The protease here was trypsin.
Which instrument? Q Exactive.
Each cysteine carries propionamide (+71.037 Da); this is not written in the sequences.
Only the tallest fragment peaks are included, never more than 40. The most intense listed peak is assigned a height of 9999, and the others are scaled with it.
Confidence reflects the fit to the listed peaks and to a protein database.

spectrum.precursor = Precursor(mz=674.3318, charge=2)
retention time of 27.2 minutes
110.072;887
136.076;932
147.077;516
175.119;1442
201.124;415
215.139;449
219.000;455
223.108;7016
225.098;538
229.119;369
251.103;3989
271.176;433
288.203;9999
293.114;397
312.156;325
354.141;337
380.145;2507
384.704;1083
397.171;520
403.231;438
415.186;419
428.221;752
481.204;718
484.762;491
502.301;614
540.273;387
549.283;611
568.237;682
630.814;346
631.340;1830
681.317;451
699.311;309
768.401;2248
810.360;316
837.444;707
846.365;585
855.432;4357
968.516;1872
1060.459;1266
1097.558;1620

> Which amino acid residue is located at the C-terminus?
Arginine, i.e. R.

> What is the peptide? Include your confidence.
{"SYELSHEVDLR": "99%"}

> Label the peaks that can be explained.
{"Imm-H": 110.072, "Imm-Y": 136.076, "y1": 175.119, "internal-LS": 201.124, "a2": 223.108, "internal-SH": 225.098, "internal-EV": 229.119, "b2": 251.103, "y2-NH3": 271.176, "y2": 288.203, "internal-YE": 293.114, "internal-SHE": 354.141, "b3": 380.145, "y6²⁺": 384.704, "y3": 403.231, "y7²⁺": 428.221, "internal-HEVD": 481.204, "y8²⁺": 484.762, "y4": 502.301, "y9-H2O²⁺": 540.273, "y9²⁺": 549.283, "y10²⁺": 630.814, "y5": 631.340, "b6-H2O": 699.311, "y6": 768.401, "b7": 846.365, "y7": 855.432, "y8": 968.516, "b9": 1060.459, "y9": 1097.558}

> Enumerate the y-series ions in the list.
y1, y2, y3, y4, y5, y6, y7, y8, y9 and y10.

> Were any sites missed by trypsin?
None.

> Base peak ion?
For m/z 288.203, the assignment is y2: the last 2 residues (LR), charge 1+.